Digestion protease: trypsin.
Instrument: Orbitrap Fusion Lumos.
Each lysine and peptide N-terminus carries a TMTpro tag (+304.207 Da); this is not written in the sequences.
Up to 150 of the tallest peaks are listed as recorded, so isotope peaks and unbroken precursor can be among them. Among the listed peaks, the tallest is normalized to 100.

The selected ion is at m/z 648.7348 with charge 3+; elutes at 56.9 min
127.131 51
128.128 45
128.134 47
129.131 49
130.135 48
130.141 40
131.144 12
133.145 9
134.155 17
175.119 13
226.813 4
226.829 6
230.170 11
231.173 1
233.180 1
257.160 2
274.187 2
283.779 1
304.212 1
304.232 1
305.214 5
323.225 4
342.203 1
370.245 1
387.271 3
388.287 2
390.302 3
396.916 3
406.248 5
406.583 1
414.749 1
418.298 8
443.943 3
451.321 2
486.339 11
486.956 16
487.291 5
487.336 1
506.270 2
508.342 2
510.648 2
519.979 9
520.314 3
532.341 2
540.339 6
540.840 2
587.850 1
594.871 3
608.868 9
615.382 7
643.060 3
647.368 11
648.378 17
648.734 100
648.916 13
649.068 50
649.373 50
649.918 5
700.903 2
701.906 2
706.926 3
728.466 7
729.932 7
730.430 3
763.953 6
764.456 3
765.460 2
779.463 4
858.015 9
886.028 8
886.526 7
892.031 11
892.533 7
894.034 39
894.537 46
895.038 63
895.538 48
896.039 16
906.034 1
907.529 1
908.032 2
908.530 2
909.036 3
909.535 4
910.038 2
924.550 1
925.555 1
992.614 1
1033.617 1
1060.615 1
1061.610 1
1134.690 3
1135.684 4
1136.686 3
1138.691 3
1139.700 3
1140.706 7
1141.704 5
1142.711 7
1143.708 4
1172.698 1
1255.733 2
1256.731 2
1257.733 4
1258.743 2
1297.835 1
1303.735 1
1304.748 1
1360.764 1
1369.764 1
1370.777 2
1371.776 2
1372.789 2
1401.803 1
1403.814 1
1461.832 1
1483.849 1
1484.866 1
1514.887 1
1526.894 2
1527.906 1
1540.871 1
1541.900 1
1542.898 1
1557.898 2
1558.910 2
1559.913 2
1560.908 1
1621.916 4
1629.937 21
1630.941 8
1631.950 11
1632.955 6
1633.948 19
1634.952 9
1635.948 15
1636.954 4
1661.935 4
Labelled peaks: y1 = 175.119; y2 = 274.187; y3 = 387.271; y4 = 486.339; y5 = 615.382; y6 = 728.466; y8 = 1297.835; y9²⁺ = 706.926; y10 = 1526.894; y10²⁺ = 763.953; b1 = 418.298; b2 = 532.341; b4²⁺ = 540.339; b5²⁺ = 608.868; b7²⁺ = 729.932; b8²⁺ = 779.463; y2-NH3 = 257.160; y3-NH3 = 370.245; a1 = 390.302; p-NH3³⁺ = 643.060; p³⁺ = 648.734; int IEV = 342.203; intact tag = 305.214; tag reporter = 127.131; tag reporter = 128.128; tag reporter = 128.134; tag reporter = 129.131; tag reporter = 130.135; tag reporter = 130.141; tag reporter = 131.144; tag reporter = 133.145; tag reporter = 134.155; b4²⁺ M+1 = 540.840; p³⁺ M+1 = 649.068; b7²⁺ M+1 = 730.430; y10²⁺ M+1 = 764.456; y10 M+1 = 1527.906
Potential peptides:
* INDKHIEVIVR [99%]
Elemental formula: C75[13C]14H152N20[15N]4O23
Calculated monoisotopic mass: 1943.1813 Da
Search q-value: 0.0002
Source protein: DNA-directed RNA polymerase subunit beta' (rpoC, Q6MJ10)
Protein's organism: Bdellovibrio bacteriovorus
Observed mass: 1943.183 Da